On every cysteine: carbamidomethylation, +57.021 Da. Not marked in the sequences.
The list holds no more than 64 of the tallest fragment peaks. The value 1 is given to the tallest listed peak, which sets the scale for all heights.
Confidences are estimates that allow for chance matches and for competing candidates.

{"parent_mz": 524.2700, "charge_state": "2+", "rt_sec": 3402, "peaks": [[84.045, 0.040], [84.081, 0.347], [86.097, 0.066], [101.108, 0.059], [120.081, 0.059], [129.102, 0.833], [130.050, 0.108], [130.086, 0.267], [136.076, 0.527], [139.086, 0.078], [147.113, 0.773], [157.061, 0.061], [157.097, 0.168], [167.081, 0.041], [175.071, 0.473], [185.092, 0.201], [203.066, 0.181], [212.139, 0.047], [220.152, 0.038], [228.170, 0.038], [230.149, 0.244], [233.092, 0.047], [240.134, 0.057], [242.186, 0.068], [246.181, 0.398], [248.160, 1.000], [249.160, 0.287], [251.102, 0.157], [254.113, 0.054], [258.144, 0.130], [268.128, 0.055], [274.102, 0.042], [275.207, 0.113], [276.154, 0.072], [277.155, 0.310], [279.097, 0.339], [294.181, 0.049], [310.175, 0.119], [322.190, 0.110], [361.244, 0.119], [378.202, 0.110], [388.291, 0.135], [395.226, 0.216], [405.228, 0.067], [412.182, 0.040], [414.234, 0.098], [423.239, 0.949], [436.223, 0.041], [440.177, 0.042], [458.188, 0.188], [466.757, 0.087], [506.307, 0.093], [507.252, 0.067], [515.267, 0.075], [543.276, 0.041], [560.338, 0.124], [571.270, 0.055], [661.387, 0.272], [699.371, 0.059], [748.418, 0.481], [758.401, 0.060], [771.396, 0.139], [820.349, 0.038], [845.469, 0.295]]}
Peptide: DSPSTGDIKK
Estimated confidence: very high
Lower-ranked matches: -
Error: +1.0 ppm
Taxon: Danio rerio
Observed mass: 1046.525 Da
Peak annotations: 423.239 y8(2+) | 129.102 y1-H2O | 147.113 y1 | 748.418 y7 | 175.071 a2 | 84.081 Imm-K-NH3 | 845.469 y8 | 661.387 y6 | 130.086 y1-NH3 | 458.188 internal PSTGD | 203.066 b2 | 388.291 y3 | 560.338 y5 | 275.207 y2 | 322.190 y6-H2O(2+) | 414.234 y8-H2O(2+) | 466.757 y9(2+) | 515.267 precursor-H2O(2+) | 86.097 Imm-L/I | 101.108 Imm-K | 571.270 internal PSTGDI | 274.102 internal TGD

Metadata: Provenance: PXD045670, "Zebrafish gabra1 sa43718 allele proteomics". Sampled organism(s): Danio rerio. Proteomics of whole brain homogenates from zebrafish larvae carrying the gabra1 sa43718 nonsense allele compared with wildtype siblings. Pools of nine brains per genotype with two biological replicates were analysed to find proteins with abnormal expression after loss of gabra1 function. Conditions of this sample: material: whole brain homogenate. Protease for the digest: trypsin. Tandem mass spectra were obtained on Q Exactive.